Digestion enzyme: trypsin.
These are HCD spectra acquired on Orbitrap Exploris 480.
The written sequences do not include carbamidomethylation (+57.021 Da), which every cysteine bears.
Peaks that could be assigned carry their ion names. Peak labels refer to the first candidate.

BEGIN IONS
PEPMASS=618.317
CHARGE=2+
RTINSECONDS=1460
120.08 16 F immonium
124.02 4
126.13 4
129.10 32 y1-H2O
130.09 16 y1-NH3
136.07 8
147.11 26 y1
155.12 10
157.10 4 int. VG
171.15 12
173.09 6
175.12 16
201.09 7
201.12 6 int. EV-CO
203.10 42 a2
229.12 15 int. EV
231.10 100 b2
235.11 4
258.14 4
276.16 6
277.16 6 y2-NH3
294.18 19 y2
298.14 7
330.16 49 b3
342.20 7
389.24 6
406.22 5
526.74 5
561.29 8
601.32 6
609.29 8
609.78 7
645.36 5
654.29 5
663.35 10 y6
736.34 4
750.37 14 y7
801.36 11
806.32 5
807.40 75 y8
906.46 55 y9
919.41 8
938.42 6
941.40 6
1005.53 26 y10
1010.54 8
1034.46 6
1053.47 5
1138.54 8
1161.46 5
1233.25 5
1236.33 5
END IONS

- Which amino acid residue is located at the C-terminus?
  Residue: lysine (K).

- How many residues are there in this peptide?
  12 residues long.

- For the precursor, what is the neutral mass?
  It comes to 1234.619 Da, via (m/z − 1.00728) × 2.

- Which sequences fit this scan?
  TEVVGSGPNTFK (0.99)

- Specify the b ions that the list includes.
  b2 and b3.

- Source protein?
  Vacuolar protein sorting-associated protein 26 (vps-26, O01258), residues 213 to 224.

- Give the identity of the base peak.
  m/z 231.10, ion b2, the first 2 residues (TE), charge 1+.